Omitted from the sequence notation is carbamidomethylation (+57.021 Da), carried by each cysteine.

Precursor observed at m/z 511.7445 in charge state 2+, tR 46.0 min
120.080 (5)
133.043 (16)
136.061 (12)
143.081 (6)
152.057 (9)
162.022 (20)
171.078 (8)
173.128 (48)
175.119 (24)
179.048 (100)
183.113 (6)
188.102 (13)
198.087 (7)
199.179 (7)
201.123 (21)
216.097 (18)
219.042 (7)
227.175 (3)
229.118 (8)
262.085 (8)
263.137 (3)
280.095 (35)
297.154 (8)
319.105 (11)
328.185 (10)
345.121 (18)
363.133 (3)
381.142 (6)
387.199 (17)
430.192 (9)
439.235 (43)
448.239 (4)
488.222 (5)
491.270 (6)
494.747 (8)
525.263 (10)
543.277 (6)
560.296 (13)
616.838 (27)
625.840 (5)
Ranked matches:
1. NTVDLVTTC - almost certain
Mods: only the fixed ones
Molecular formula: C41H71N11O17S
Calculated monoisotopic mass: 1021.4750 Da
Mass error: -0.6 ppm
Share of listed intensity explained: 42%
Bond coverage: 6 of 8
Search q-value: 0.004
Measured neutral mass: 1021.474 Da
Stretches of unproven order: N1-T2, V3-D4
Annotated peaks:
133.04,immonium C(cam)
179.05,y1
188.10,a2
198.09,b2-H2O
216.10,b2
262.09,y2-H2O
280.10,y2
297.15,b3-H2O
328.19,internal VDL
363.13,y3-H2O
381.14,y3
430.19,b4
525.26,b5-H2O
543.28,b5

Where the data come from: The sample analysed here came from Homo sapiens. Conditions of this sample: material: cancer cell line. Digest: trypsin. The measurements were made on Q Exactive Plus.